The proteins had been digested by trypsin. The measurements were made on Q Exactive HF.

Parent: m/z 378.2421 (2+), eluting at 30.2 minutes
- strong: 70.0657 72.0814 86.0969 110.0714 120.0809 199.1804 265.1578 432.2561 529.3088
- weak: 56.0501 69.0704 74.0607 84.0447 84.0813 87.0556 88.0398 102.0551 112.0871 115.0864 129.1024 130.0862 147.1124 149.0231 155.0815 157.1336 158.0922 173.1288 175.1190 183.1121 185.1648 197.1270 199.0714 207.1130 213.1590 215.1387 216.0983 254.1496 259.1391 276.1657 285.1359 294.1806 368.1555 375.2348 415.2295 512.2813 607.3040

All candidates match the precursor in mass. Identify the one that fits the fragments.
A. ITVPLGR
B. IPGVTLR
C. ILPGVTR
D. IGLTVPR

Option C, ILPGVTR. The number of matched b and y ions is 2 for A, 1 for B, 6 for C and 1 for D.

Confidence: 0.99
Ions assigned: 175.1190 -> y1, 276.1657 -> y2, 375.2348 -> y3, 432.2561 -> y4, 529.3088 -> y5, 265.1578 -> y5(2+), 158.0922 -> y1-17, 259.1391 -> y2-17, 415.2295 -> y4-17, 512.2813 -> y5-17, 199.1804 -> a2, 155.0815 -> internal PG, 254.1496 -> internal PGV, 70.0657 -> Imm-P, 72.0814 -> Imm-V, 74.0607 -> Imm-T, 86.0969 -> Imm-L/I, 112.0871 -> Imm-R-17